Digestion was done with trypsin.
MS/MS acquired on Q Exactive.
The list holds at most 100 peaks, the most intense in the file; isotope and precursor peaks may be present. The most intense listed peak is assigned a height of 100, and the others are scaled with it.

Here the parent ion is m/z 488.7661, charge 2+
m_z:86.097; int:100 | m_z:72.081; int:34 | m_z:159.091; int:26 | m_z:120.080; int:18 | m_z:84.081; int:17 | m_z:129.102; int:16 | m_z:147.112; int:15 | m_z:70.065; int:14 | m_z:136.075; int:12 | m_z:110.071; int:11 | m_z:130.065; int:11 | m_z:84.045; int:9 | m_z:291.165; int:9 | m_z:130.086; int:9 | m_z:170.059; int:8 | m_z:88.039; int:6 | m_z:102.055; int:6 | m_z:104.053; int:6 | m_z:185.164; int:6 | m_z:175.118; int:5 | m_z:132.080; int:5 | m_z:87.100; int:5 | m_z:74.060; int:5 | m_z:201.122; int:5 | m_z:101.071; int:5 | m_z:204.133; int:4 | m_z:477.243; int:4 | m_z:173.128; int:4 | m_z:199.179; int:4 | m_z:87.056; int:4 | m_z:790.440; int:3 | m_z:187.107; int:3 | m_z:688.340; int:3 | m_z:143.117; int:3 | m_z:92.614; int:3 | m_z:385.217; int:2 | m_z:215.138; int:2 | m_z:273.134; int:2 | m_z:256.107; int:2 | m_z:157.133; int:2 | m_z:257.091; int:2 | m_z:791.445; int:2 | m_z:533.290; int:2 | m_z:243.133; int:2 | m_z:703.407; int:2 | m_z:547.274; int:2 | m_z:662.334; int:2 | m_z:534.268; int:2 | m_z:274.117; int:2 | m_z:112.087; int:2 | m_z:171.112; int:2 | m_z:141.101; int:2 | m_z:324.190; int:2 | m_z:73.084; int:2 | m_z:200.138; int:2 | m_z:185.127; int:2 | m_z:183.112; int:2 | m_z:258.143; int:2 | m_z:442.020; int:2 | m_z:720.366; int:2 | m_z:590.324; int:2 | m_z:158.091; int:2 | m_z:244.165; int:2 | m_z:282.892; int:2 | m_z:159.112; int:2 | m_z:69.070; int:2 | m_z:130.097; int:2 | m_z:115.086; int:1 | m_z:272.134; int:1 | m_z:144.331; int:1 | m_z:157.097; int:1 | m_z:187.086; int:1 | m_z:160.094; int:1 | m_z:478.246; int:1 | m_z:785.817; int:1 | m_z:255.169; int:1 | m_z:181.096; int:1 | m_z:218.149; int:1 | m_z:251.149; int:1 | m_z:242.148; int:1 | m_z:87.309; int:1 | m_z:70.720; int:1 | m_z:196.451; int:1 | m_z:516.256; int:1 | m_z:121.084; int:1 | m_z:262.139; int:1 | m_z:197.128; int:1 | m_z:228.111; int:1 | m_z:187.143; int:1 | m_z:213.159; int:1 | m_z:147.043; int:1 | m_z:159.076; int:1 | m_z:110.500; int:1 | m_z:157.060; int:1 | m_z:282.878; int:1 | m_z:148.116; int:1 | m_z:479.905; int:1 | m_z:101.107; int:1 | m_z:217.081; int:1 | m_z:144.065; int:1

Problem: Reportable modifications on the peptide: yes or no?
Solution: No modification to report.

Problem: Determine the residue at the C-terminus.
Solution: Lysine (K)

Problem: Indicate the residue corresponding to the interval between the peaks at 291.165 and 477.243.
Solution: For a gap of 186.078, the match is tryptophan (W), with residue mass 186.079.

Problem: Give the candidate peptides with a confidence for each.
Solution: WSLLWSGK, 99%

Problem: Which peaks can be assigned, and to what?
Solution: imm K-NH3 at 84.081 | imm L/I at 86.097 | imm L/I isotope at 87.100 | imm K at 101.107 | y1-H2O at 129.102 | y1-NH3 at 130.086 | y1 at 147.112 | y1 isotope at 148.116 | imm W at 159.091 | imm W isotope at 160.094 | y2-NH3 at 187.107 | y2 at 204.133 | b2-H2O at 256.107 | b2 at 274.117 | y3 at 291.165 | y4 at 477.243 | y4 isotope at 478.246 | y5 at 590.324 | y6 at 703.407 | y7 at 790.440 | y7 isotope at 791.445

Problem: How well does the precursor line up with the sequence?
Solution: Calculation gives m/z 488.7662, hence an error of -0.2 ppm.

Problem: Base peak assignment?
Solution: The identity of the m/z 86.097 peak is imm L/I: the immonium ion of leucine or isoleucine.

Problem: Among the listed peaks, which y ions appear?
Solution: y1, y2, y3, y4, y5, y6 and y7.

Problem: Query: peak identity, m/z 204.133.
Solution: The m/z 204.133 peak is y2, meaning the last 2 residues (GK), charge 1+.